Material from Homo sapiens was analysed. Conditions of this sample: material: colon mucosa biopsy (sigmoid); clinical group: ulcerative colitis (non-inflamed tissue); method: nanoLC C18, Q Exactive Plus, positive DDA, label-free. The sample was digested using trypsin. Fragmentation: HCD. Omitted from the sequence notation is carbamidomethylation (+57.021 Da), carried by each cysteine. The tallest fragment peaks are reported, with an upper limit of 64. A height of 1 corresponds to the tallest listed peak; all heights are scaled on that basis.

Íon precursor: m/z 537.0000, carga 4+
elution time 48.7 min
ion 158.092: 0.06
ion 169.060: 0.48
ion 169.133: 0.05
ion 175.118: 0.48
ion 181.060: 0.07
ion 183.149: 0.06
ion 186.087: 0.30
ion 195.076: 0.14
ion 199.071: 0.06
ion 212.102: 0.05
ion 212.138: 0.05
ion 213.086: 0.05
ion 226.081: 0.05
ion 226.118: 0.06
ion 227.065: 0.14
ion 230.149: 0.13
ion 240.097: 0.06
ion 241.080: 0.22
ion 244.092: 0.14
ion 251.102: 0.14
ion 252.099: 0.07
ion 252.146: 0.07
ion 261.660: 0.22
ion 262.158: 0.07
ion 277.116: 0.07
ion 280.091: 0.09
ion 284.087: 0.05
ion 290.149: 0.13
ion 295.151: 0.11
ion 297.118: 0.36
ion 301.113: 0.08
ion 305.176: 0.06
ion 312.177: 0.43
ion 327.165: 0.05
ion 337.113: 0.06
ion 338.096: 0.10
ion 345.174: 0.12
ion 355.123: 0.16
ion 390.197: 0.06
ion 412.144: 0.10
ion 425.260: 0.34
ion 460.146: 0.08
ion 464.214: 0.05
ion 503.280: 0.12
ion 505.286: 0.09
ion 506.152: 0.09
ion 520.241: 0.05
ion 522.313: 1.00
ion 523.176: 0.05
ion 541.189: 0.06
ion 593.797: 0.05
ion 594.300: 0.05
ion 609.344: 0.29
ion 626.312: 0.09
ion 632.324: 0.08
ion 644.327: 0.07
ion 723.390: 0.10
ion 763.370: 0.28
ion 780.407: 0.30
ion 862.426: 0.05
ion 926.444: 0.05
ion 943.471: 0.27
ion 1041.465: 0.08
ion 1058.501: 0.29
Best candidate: EGQEDQ(+0.98)GLTKDYGNSPLHR, probability 0.85; or EGQEDQGLTKDYGNSPLHR with an M+1 precursor, probability 0.10
A deamidated peptide is hard to tell from a heavier isotope of the unmodified one.
Modifications: deamidation on Q6
Monoisotopic mass: 2143.9770 Da
Share of listed intensity explained: 64%
Protein's organism: Homo sapiens
Neutral mass: 2143.971 Da
Assigned peaks for the first candidate: 158.092 (y1-NH3), 169.060 (b2-H2O), 175.118 (y1), 186.087 (internal-GQ), 212.138 (internal-TK-H2O), 230.149 (internal-TK), 261.660 (y4^2), 295.151 (y2-NH3), 297.118 (b3-H2O), 305.176 (y5^2), 312.177 (y2), 327.165 (internal-TKD-H2O), 345.174 (internal-TKD), 425.260 (y3), 464.214 (internal-KDYG), 505.286 (y4-NH3), 522.313 (y4), 541.189 (b5-H2O), 593.797 (y10^2), 594.300 (y10^2 iso1), 609.344 (y5), 644.327 (y11^2), 723.390 (y6), 780.407 (y7), 926.444 (y8-NH3), 943.471 (y8), 1041.465 (y9-NH3), 1058.501 (y9)